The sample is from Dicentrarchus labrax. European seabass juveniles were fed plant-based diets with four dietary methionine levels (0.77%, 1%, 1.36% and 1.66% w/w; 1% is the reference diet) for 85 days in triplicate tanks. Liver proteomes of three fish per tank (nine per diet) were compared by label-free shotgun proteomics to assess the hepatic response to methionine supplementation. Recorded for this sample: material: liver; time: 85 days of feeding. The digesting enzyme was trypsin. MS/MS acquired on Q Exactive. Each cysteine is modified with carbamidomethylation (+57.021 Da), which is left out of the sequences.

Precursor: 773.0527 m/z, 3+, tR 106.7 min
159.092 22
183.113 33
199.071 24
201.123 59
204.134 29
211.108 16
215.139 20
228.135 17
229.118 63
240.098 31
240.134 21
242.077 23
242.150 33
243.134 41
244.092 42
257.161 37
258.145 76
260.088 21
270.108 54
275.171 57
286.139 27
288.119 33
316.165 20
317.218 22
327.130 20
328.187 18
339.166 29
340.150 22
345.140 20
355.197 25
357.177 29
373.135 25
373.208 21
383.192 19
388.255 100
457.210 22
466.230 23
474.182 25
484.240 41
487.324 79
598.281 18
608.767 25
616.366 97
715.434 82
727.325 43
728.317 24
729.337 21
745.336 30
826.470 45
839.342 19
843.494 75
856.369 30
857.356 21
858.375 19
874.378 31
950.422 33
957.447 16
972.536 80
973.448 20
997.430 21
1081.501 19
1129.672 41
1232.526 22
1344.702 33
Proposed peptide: ESALTNEEVGSDLEQVEVLQK
Reliability: 0.99
Mods: none; Formula: C97H161N25O40; Bonds covered: 12 of 20; Taxon: Dicentrarchus labrax; Precursor neutral mass: 2316.136 Da; Residues the ladder does not order: E1-A3, L4-E7, G10-D12, Q20-K21
Fragment assignments:
ion	m/z
y3	388.255
y5	616.366
y6	715.434
y8	972.536
y4	487.324
y2-NH3	258.145
y7	843.494
int(EV)	229.118
int(EV-CO)	201.123
y2	275.171
b3-H2O	270.108
y7-NH3	826.470
b7-H2O	727.325
int(NE)	244.092
b5-H2O	484.240
int(LE)	243.134
y2-H2O	257.161
b3	288.119
int(LQ)	242.150
y12	1344.702
b8	874.378
b7	745.336
b8-H2O	856.369
int(EQV-H2O)	339.166
int(EQV)	357.177
int(EVG)	286.139
int(NEE)	373.135
int(TNEE)	474.182
b2-H2O	199.071
int(GSD-H2O)	242.077
b12	1232.526
int(SALT)	373.208
int(GSD)	260.088
b8-NH3	857.356
int(LT)	215.139
b9	973.448
int(TNE-H2O)	327.130
int(TNE)	345.140
b4-H2O	383.192
int(VEV)	328.187
b6-H2O	598.281
int(QV)	228.135
int(EV-H2O)	211.108